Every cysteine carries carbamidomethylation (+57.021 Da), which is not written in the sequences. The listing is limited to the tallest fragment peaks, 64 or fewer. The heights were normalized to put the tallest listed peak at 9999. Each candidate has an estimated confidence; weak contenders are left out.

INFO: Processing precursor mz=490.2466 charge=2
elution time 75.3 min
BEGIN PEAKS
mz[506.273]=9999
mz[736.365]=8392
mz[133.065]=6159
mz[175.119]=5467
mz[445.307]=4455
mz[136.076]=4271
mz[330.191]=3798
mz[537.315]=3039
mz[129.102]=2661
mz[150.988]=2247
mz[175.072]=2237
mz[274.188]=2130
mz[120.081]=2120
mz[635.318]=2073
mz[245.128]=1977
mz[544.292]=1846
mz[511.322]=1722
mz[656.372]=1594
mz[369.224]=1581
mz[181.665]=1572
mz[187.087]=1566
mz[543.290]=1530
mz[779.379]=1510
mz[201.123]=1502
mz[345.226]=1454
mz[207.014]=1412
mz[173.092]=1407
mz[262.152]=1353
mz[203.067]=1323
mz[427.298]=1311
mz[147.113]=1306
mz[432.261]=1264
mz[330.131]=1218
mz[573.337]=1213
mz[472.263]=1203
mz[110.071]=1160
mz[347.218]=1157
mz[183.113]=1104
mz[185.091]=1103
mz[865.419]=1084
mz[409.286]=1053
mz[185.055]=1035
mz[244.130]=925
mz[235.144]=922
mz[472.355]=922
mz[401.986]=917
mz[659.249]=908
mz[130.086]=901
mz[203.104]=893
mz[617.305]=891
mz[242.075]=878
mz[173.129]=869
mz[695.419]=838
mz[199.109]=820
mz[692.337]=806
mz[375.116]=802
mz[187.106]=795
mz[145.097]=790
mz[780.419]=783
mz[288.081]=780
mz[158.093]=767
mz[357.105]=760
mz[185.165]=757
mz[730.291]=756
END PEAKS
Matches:
1. SGVTEPFSR, probability 99%
Modifications: none; Chemical formula: C42H66N12O15; Mass error: +1.6 ppm; Matched intensity: 29%; Cleavages seen: 5 of 8; Protein's organism: Mycobacterium tuberculosis; Precursor neutral mass: 978.479 Da; Order not fixed by the main ion series: S1-V3, P6-F7
Peaks accounted for:
BEGIN PEAKS
mz[506.273]=9999 = y4
mz[736.365]=8392 = y6
mz[133.065]=6159 = unassigned
mz[175.119]=5467 = y1
mz[445.307]=4455 = unassigned
mz[136.076]=4271 = unassigned
mz[330.191]=3798 = unassigned
mz[537.315]=3039 = unassigned
mz[129.102]=2661 = unassigned
mz[150.988]=2247 = unassigned
mz[175.072]=2237 = unassigned
mz[274.188]=2130 = unassigned
mz[120.081]=2120 = imm F
mz[635.318]=2073 = y5
mz[245.128]=1977 = y2-NH3
mz[544.292]=1846 = unassigned
mz[511.322]=1722 = unassigned
mz[656.372]=1594 = unassigned
mz[369.224]=1581 = unassigned
mz[181.665]=1572 = unassigned
mz[187.087]=1566 = unassigned
mz[543.290]=1530 = unassigned
mz[779.379]=1510 = unassigned
mz[201.123]=1502 = unassigned
mz[345.226]=1454 = unassigned
mz[207.014]=1412 = unassigned
mz[173.092]=1407 = unassigned
mz[262.152]=1353 = y2
mz[203.067]=1323 = unassigned
mz[427.298]=1311 = unassigned
mz[147.113]=1306 = unassigned
mz[432.261]=1264 = unassigned
mz[330.131]=1218 = unassigned
mz[573.337]=1213 = unassigned
mz[472.263]=1203 = unassigned
mz[110.071]=1160 = unassigned
mz[347.218]=1157 = unassigned
mz[183.113]=1104 = unassigned
mz[185.091]=1103 = unassigned
mz[865.419]=1084 = unassigned
mz[409.286]=1053 = unassigned
mz[185.055]=1035 = unassigned
mz[244.130]=925 = b3
mz[235.144]=922 = unassigned
mz[472.355]=922 = unassigned
mz[401.986]=917 = unassigned
mz[659.249]=908 = unassigned
mz[130.086]=901 = unassigned
mz[203.104]=893 = unassigned
mz[617.305]=891 = y5-H2O
mz[242.075]=878 = unassigned
mz[173.129]=869 = unassigned
mz[695.419]=838 = unassigned
mz[199.109]=820 = unassigned
mz[692.337]=806 = unassigned
mz[375.116]=802 = unassigned
mz[187.106]=795 = unassigned
mz[145.097]=790 = unassigned
mz[780.419]=783 = unassigned
mz[288.081]=780 = unassigned
mz[158.093]=767 = y1-NH3
mz[357.105]=760 = unassigned
mz[185.165]=757 = unassigned
mz[730.291]=756 = unassigned
END PEAKS

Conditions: Sample: Mycobacterium tuberculosis H37Rv. Cleaved with trypsin. Source instrument: Orbitrap Eclipse.